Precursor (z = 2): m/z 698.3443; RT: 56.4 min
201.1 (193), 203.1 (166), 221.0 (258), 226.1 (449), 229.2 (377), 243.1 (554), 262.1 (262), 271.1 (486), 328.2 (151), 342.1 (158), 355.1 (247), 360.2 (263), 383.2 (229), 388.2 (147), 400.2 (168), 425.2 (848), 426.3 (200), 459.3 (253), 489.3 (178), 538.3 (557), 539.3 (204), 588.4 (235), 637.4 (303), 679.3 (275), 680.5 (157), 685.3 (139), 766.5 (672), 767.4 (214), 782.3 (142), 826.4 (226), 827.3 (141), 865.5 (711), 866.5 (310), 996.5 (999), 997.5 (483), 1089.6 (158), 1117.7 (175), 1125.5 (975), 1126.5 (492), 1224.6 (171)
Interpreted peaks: 996.5 [y8], 1125.5 [y9], 425.2 [y3], 865.5 [y7], 766.5 [y6], 538.3 [y4], 243.1 [a3], 1126.5 [y9 isotope], 271.1 [b3], 997.5 [y8 isotope], 866.5 [y7 isotope], 637.4 [y5], 262.1 [y2], 383.2 [b4-17], 767.4 [y6 isotope], 539.3 [y4 isotope], 426.3 [y3 isotope], 1224.6 [y10], 400.2 [b4]
First choice: GNVEMVEVIYDK
Estimated confidence: very strong
Competing matches: none close
PTMs: none
Monoisotopic mass: 1394.6752 Da
Mass error: -0.8 ppm
Bond coverage: 9 of 11
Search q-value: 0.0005
Cleavage: one end was not made by the enzyme
Order taken from the database: G1-N2, D11-K12

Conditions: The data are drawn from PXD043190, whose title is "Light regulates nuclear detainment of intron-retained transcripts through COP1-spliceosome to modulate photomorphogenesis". The origin of the sample is Arabidopsis thaliana. Sample conditions: genotype: DCS5 overexpression (YFP tag); treatment: immunoprecipitation bait DCS5 (YFP tag). Enzyme used for proteolysis: trypsin. Spectra were acquired by HCD fragmentation; the instrument was Orbitrap Fusion. The fragment scans are low resolution (about ±0.5 m/z).